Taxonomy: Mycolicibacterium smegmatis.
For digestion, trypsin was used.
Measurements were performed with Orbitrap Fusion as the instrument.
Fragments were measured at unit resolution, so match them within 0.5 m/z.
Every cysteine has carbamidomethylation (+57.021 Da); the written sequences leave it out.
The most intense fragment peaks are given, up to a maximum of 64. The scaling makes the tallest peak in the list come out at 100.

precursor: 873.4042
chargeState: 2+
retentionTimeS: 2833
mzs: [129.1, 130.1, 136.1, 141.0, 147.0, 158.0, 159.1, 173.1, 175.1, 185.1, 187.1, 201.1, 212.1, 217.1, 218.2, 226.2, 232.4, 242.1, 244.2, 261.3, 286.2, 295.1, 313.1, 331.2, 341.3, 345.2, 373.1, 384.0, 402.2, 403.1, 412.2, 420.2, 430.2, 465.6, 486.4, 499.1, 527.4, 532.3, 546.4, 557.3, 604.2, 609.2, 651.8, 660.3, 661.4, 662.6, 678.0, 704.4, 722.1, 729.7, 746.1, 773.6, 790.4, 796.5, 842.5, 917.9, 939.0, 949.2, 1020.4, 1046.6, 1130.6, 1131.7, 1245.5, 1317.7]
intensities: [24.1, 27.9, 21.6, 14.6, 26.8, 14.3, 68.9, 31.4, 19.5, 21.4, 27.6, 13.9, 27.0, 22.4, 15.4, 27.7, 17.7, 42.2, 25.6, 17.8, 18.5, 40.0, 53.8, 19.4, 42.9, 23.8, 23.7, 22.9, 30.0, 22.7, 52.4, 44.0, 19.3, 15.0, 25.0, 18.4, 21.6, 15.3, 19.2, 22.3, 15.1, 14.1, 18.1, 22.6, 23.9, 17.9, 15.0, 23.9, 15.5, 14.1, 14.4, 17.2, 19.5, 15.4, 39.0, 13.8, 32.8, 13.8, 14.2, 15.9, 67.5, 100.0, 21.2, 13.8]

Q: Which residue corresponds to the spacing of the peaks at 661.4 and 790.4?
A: Difference 129.0, in line with glutamate (E) (residue mass 129.0).

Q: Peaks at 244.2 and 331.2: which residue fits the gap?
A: Delta = 87.0; match: serine (S) (residue mass 87.0).

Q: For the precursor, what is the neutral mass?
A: The calculation (m/z − 1.00728) × 2 returns 1744.794 Da.

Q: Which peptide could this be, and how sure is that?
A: ADGSVADPNEEGAICIK
Estimated confidence: 0.99

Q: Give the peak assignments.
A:
- y1, 147.0
- y3, 420.2
- y6, 661.4
- y7, 790.4
- y10, 1130.6
- y11, 1245.5
- b2, 187.1
- b3, 244.2
- b4, 331.2
- b5, 430.2
- y1-18, 129.1
- y1-17, 130.1
- b3-18, 226.2
- b4-18, 313.1
- b5-18, 412.2
- a2, 159.1
- a5 or y3-18, 402.2

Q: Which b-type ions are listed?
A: b2, b3, b4 and b5.

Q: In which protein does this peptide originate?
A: AMP-dependent synthetase and ligase (MSMEI_5255, I7FS83), residues 428 to 444.

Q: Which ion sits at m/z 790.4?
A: m/z 790.4 represents y7, namely the last 7 residues (EGAICIK), charge 1+.